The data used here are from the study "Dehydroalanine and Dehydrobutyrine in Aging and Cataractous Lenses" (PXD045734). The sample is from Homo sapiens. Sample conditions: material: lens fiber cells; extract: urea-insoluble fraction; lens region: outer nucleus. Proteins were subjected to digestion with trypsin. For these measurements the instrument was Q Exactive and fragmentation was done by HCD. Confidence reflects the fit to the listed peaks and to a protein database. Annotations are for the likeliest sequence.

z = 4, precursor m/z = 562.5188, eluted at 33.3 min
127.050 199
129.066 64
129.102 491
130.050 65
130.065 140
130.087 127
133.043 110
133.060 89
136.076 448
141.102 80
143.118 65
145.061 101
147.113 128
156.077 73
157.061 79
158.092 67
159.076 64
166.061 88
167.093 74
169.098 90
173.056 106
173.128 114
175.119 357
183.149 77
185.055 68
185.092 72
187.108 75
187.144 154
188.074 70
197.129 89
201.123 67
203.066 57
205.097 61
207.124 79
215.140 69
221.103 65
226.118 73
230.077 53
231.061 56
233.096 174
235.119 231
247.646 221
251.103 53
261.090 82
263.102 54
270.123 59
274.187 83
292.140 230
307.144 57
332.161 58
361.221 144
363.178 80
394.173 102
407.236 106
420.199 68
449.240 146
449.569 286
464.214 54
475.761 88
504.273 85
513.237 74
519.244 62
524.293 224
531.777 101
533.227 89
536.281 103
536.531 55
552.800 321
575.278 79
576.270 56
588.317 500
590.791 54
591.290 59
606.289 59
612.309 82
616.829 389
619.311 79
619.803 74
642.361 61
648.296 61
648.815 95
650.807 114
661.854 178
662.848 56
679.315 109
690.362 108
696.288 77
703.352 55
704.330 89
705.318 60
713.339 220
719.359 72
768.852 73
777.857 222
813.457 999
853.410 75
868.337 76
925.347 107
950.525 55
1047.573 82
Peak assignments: y1 = 175.119 | y2 = 274.187 | y3 = 361.221 | y7 = 813.457 | y7++ = 407.236 | y8 = 950.525 | y8++ = 475.761 | y9 = 1047.573 | y9++ = 524.293 | y11++ = 588.317 | y12++ = 661.854 | y13++ = 719.359 | y16+++ = 576.270 | b2 = 230.077 | b8 = 925.347 | y1-NH3 = 158.092 | int(GAP) = 226.118 | int(HPQ) = 363.178 | imm Y = 136.076
Likeliest peptide: [Carbamidomethyl]-GDYKDSSDFGAPHPQVQSVR 30% / GDYK[Carbamidomethyl]DSSDFGAPHPQVQSVR 10% / GDYKDSSDFGAPH[Carbamidomethyl]PQVQSVR 10% / GDYKD[Carbamidomethyl]SSDFGAPHPQVQSVR 5% / none of these 45%
Same sequence; the site is what is uncertain.